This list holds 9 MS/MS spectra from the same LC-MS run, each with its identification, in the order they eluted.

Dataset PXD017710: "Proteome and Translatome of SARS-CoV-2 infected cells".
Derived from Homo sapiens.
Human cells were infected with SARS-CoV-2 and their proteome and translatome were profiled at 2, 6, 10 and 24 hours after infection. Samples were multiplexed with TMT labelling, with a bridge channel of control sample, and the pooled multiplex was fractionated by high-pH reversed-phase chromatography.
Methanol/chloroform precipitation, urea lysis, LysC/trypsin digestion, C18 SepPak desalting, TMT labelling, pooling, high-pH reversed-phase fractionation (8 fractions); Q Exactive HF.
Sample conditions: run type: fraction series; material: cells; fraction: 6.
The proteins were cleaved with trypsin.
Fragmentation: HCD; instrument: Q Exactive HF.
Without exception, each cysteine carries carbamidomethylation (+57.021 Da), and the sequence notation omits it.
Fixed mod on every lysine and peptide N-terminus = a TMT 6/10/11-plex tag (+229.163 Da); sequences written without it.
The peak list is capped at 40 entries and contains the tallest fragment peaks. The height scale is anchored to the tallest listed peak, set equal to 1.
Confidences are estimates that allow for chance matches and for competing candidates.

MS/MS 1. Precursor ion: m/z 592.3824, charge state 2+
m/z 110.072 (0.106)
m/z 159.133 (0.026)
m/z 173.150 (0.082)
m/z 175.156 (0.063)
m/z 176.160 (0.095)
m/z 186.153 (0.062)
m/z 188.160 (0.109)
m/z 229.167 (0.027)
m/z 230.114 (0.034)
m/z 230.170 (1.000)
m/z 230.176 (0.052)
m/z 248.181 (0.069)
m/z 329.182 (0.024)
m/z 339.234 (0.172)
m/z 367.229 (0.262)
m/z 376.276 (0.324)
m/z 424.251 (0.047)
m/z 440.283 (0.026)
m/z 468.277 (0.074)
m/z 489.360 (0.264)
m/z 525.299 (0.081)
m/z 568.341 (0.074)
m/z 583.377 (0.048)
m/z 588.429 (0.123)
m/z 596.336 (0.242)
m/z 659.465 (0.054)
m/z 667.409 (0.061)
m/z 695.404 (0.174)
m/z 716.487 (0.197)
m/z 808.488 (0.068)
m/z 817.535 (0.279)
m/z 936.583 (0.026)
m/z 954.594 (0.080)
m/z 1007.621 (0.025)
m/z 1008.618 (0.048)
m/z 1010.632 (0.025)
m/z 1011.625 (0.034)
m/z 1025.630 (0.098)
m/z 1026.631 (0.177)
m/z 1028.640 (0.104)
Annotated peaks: 376.276 y1 | 489.360 y2 | 588.429 y3 | 659.465 y4 | 716.487 y5 | 817.535 y6 | 367.229 b1 | 468.277 b2 | 525.299 b3 | 596.336 b4 | 695.404 b5 | 808.488 b6 | 339.234 a1 | 440.283 a2 | 568.341 a4 | 667.409 a5 | 583.377 precursor-H2O++ | 230.114 int(TGA) | 329.182 int(TGAV) | 110.072 imm H | 230.170 whole tag
ID: HTGAVLK, 99%
PTMs: only the fixed ones
Precursor error: +1.0 ppm
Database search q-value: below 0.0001
Organism: Homo sapiens
Residues the ladder does not order: none

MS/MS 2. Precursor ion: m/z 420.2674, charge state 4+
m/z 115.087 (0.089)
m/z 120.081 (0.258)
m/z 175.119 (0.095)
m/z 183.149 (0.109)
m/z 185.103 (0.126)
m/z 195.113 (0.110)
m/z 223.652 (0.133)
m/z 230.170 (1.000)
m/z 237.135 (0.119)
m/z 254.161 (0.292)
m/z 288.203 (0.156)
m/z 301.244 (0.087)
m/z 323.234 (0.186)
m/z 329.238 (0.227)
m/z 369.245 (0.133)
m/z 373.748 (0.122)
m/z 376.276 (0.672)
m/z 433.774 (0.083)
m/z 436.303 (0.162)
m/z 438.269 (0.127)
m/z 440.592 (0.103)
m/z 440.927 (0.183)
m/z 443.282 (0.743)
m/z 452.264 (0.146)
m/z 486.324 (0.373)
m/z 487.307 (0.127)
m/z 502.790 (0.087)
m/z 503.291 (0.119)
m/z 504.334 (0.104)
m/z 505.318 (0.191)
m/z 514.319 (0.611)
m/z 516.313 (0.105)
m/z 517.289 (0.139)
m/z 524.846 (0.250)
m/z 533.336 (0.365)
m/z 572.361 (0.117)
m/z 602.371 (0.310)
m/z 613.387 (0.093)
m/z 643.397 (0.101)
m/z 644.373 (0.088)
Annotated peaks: 376.276 y1 | 505.318 y2 | 602.371 y3 | 533.336 y7++ | 329.238 b1 | 443.282 b2 | 514.319 b3 | 613.387 b4 | 433.774 b6++ | 487.307 y2-H2O | 301.244 a1 | 486.324 a3 | 254.161 int(PR) | 230.170 whole tag
ID: VNAVPRPIPEK, 99%
PTMs: only the fixed ones
Precursor error: +3.7 ppm
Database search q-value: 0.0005
Organism: Homo sapiens
Residues the ladder does not order: P5-R6, P7-I8

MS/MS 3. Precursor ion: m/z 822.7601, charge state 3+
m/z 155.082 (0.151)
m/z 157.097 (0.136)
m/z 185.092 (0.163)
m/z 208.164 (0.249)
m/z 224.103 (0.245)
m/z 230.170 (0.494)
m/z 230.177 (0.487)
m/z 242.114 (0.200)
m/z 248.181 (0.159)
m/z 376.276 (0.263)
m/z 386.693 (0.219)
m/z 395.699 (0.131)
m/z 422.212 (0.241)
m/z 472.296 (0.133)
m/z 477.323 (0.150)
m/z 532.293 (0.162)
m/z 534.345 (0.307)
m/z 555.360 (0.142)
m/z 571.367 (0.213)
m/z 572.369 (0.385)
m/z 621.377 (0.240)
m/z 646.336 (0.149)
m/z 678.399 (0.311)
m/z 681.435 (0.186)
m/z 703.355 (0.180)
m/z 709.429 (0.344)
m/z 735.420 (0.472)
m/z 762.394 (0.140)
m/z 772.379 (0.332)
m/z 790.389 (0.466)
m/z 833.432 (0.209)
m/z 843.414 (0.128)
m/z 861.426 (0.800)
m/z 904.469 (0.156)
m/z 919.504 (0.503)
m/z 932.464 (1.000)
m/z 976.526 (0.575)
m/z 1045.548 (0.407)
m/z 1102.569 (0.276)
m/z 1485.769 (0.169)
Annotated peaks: 376.276 y1 | 477.323 y2 | 534.345 y3 | 621.377 y4 | 678.399 y5 | 735.420 y6 | 919.504 y8 | 976.526 y9 | 532.293 b4 | 646.336 b6 | 703.355 b7 | 790.389 b8 | 861.426 b9 | 932.464 b10 | 1045.548 b11 | 1102.569 b12 | 772.379 b8-H2O | 843.414 b9-H2O | 762.394 a8 | 833.432 a9 | 904.469 a10 | 155.082 int(GP) | 157.097 int(PS-CO) | 185.092 int(PS) | 224.103 int(GPS-H2O) | 242.114 int(GPS) | 230.170 whole tag
ID: ASGSGGGSAALGPSGFGPSGGSGTK, 99%
PTMs: only the fixed ones
Precursor error: +1.3 ppm
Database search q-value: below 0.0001
Organism: Homo sapiens
Residues the ladder does not order: A1-S4, P13-F16, P18-S19

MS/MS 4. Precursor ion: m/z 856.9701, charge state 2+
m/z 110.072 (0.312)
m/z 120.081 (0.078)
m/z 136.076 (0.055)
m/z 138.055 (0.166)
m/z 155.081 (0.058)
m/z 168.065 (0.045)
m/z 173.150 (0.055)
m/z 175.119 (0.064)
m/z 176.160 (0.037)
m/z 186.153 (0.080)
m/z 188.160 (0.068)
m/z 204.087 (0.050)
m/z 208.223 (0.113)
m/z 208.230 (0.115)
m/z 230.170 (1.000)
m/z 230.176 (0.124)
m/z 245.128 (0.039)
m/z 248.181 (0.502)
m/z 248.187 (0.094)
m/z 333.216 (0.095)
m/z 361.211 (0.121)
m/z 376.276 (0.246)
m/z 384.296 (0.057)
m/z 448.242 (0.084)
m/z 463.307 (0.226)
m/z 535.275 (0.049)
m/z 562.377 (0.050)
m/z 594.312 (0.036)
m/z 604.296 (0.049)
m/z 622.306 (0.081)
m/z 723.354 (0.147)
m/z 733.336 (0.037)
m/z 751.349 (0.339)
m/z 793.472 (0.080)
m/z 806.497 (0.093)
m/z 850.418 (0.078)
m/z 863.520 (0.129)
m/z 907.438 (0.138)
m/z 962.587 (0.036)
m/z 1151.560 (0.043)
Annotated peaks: 376.276 y1 | 463.307 y2 | 562.377 y3 | 806.497 y5 | 863.520 y6 | 962.587 y7 | 361.211 b1 | 448.242 b2 | 535.275 b3 | 622.306 b4 | 751.349 b5 | 850.418 b6 | 907.438 b7 | 1151.560 b9 | 604.296 b4-H2O | 733.336 b5-H2O | 333.216 a1 | 594.312 a4 | 723.354 a5 | 120.081 imm F | 230.170 whole tag
ID: MSSSEVGPFVSK, 99%
PTMs: only the fixed ones
Precursor error: +2.1 ppm
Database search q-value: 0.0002
Organism: Homo sapiens
Residues the ladder does not order: P8-F9

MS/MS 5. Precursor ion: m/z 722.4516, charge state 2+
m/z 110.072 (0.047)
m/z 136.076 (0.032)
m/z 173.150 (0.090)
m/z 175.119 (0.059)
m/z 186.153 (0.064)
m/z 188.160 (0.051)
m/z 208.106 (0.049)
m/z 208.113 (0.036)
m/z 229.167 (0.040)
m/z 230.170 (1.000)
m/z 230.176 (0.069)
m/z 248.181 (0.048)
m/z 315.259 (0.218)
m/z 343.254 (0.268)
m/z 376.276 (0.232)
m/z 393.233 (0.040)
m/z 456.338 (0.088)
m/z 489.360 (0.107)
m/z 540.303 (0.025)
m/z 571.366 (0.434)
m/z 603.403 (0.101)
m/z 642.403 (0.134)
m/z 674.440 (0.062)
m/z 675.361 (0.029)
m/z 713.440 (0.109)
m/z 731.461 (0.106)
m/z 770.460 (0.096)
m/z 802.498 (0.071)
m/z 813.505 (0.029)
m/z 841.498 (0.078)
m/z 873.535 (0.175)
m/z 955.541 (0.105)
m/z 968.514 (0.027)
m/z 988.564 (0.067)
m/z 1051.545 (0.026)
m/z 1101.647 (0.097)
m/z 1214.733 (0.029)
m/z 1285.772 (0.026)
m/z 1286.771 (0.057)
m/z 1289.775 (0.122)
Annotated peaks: 376.276 y1 | 489.360 y2 | 603.403 y3 | 674.440 y4 | 731.461 y5 | 802.498 y6 | 873.535 y7 | 988.564 y8 | 1101.647 y9 | 343.254 b1 | 456.338 b2 | 571.366 b3 | 642.403 b4 | 713.440 b5 | 770.460 b6 | 841.498 b7 | 955.541 b8 | 315.259 a1 | 813.505 a7 | 230.170 whole tag
ID: ILDAAGANLK, 99%
PTMs: only the fixed ones
Precursor error: +1.7 ppm
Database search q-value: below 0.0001
Organism: Homo sapiens
Residues the ladder does not order: none

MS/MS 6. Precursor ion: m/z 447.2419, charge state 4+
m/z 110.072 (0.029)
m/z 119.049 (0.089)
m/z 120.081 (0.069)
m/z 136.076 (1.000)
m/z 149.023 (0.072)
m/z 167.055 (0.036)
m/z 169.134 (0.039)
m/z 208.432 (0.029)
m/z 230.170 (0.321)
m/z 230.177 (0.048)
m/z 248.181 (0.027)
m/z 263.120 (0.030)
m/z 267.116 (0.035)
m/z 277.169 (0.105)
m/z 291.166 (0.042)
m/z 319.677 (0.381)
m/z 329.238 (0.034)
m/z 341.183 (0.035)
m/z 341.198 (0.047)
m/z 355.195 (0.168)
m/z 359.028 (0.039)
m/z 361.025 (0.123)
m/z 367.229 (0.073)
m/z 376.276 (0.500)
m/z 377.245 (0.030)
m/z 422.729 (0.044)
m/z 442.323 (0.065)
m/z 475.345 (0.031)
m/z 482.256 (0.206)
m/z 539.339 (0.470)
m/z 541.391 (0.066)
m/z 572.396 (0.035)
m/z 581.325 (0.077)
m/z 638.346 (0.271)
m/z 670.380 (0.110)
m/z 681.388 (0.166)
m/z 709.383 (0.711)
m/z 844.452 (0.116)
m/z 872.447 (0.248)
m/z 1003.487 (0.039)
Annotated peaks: 376.276 y1 | 539.339 y2 | 670.380 y3 | 367.229 b1 | 482.256 b2 | 581.325 b3 | 291.166 b3++ | 638.346 b4 | 319.677 b4++ | 709.383 b5 | 355.195 b5++ | 872.447 b6 | 1003.487 b7 | 681.388 a5 | 844.452 a6 | 110.072 imm H | 136.076 imm Y | 230.170 whole tag
ID: HDVGAYMLMYK, 99%
PTMs: only the fixed ones
Precursor error: +1.4 ppm
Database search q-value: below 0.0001
Organism: Homo sapiens
Residues the ladder does not order: none

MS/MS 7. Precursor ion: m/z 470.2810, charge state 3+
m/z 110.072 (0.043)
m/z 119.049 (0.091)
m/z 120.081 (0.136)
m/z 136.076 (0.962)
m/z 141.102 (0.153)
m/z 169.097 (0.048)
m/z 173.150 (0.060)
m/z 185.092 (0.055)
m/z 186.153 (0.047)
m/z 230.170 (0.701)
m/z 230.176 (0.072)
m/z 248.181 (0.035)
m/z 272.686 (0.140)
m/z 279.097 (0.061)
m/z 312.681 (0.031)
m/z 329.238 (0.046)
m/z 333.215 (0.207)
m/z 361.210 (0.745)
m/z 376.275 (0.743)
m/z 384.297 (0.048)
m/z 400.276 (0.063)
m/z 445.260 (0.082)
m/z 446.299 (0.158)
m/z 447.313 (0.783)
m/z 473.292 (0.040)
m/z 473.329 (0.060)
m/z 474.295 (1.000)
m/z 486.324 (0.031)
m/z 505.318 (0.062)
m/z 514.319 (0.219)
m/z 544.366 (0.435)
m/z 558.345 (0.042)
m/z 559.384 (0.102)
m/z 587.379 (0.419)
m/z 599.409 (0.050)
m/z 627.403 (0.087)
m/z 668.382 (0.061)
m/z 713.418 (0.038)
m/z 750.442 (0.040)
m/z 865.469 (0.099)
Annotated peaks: 376.275 y1 | 447.313 y2 | 544.366 y3 | 272.686 y3++ | 361.210 b1 | 474.295 b2 | 587.379 b3 | 750.442 b4 | 865.469 b5 | 333.215 a1 | 446.299 a2 | 559.384 a3 | 141.102 int(PA-CO) | 169.097 int(PA) | 279.097 int(YD) | 136.076 imm Y | 230.170 whole tag
ID: MLIYDPAK, 99%
PTMs: only the fixed ones
Precursor error: +0.7 ppm
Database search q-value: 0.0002
Organism: Homo sapiens
Residues the ladder does not order: none

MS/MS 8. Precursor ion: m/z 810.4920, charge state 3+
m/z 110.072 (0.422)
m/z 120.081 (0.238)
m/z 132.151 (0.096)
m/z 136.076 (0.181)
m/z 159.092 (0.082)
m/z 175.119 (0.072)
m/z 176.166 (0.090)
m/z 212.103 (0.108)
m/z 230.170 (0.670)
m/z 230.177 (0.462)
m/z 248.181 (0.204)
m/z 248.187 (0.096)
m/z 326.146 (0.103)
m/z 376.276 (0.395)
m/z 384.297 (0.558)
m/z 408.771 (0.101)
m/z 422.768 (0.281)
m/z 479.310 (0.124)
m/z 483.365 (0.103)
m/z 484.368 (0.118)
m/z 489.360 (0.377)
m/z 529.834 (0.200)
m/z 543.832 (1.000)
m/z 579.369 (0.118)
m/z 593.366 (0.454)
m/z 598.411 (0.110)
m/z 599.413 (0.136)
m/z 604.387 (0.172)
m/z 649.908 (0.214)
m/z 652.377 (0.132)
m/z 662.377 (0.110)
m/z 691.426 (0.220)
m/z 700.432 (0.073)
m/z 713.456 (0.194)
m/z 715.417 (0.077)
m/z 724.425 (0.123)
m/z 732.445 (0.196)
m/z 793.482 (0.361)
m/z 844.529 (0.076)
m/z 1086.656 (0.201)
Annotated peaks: 376.276 y1 | 489.360 y2 | 604.387 y3 | 732.445 y4 | 844.529 b3 | 422.768 b3++ | 479.310 b4++ | 1086.656 b5 | 543.832 b5++ | 593.366 b6++ | 649.908 b7++ | 700.432 b8++ | 715.417 y4-NH3 | 691.426 b8-H2O++ | 230.170 whole tag
ID: KQELEVLTANIQDLK, 99%
PTMs: only the fixed ones
Precursor error: +1.3 ppm
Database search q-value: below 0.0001
Organism: Homo sapiens
Residues the ladder does not order: K1-E3, A9-I11

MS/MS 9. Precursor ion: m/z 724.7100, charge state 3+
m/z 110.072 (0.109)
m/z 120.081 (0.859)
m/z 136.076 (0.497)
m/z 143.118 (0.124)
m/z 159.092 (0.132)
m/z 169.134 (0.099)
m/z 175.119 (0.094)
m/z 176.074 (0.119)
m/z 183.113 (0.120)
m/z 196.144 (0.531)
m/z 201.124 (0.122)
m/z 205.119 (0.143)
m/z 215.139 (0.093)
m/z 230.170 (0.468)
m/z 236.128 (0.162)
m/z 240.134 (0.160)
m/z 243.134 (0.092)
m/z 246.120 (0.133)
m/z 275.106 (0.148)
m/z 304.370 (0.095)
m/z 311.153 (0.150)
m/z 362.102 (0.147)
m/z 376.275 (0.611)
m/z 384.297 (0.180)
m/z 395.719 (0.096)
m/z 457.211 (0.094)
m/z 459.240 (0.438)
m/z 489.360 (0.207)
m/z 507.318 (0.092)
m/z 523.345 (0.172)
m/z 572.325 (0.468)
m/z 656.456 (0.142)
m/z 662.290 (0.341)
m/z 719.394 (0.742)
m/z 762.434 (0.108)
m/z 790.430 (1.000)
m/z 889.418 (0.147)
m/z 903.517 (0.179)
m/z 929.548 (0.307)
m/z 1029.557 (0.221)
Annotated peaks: 205.119 y2 | 459.240 b2 | 572.325 b3 | 719.394 b4 | 790.430 b5 | 903.517 b6 | 1029.557 b8-H2O | 762.434 a5 | 183.113 int(SL-H2O) | 201.124 int(SL) | 362.102 int(MDD) | 120.081 imm F | 136.076 imm Y | 230.170 whole tag
ID: NDIFAIGSLMDDYLGLVS, 90%
PTMs: only the fixed ones
Precursor error: +2.7 ppm
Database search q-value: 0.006
Organism: Homo sapiens
Residues the ladder does not order: N1-D2, G7-L16, V17-S18